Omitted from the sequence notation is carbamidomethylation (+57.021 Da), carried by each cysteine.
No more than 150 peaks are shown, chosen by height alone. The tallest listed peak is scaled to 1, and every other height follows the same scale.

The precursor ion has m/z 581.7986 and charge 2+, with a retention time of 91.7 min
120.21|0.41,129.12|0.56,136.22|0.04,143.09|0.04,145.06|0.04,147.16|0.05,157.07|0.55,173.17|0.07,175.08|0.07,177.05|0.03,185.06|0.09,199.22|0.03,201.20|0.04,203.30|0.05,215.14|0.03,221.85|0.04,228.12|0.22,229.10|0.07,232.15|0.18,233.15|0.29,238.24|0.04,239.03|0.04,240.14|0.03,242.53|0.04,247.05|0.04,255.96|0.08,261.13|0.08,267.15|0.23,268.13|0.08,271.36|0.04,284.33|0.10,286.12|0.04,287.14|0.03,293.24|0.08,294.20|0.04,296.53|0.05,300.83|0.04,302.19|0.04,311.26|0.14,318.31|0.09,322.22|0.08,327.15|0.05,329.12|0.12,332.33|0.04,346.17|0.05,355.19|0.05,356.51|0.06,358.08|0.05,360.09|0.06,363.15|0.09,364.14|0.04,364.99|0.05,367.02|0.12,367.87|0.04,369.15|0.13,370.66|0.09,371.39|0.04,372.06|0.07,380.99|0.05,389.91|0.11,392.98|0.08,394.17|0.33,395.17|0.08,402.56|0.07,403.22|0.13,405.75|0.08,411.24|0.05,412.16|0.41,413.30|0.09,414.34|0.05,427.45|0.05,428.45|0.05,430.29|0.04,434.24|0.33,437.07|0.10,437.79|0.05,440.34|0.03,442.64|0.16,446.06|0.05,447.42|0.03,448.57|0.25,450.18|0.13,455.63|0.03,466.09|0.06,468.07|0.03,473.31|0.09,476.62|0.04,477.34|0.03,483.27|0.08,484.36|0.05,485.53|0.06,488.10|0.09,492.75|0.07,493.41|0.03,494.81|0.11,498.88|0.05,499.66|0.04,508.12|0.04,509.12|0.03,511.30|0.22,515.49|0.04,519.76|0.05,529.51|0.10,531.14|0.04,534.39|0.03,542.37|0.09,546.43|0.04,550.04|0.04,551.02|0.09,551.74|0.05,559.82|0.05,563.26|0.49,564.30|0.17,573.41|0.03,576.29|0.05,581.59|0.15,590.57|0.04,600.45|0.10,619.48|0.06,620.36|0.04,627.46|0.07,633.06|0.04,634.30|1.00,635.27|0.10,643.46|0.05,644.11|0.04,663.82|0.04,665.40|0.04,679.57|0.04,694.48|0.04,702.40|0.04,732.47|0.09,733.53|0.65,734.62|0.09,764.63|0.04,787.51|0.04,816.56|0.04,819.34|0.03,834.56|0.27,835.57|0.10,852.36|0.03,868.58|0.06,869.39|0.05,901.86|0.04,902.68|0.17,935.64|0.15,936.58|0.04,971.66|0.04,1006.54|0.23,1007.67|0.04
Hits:
#1 [+43.0058]-IATTVAEAMGR (confidence 90%)
Modified residues: carbamylation on the N-terminus; Calculated mass: 1161.5812 Da; Explained intensity: 43%; Backbone bonds with an ion: 10 of 10; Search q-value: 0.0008; Neutral mass: 1161.583 Da
Matched peaks:
- a1, 129.12
- b1, 157.07
- y1, 175.08
- y2-NH3, 215.14
- b2, 228.12
- y2, 232.15
- b3-H2O, 311.26
- b3, 329.12
- y3-NH3, 346.17
- y3, 363.15
- b4-H2O, 412.16
- b4-H2O+i, 413.30
- b4, 430.29
- y4, 434.24
- b5-H2O, 511.30
- y5, 563.26
- y5+i, 564.30
- b6, 600.45
- y6, 634.30
- y6+i, 635.27
- y7, 733.53
- y7+i, 734.62
- y8, 834.56
- y8+i, 835.57
- y10, 1006.54
- y10+i, 1007.67

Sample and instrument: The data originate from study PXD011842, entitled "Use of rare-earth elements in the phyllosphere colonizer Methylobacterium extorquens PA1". The analysed material came from Methylorubrum extorquens PA1. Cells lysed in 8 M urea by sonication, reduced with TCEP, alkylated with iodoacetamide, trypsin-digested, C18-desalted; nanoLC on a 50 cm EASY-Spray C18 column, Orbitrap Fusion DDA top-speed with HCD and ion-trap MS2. The sample: strain: PA1; material: bacterial cells; setting: in planta (Arabidopsis thaliana phyllosphere). The peptides come from proteins digested with trypsin. MS/MS on Orbitrap Fusion, fragmentation by HCD. Fragments were measured at unit resolution, so match them within 0.5 m/z.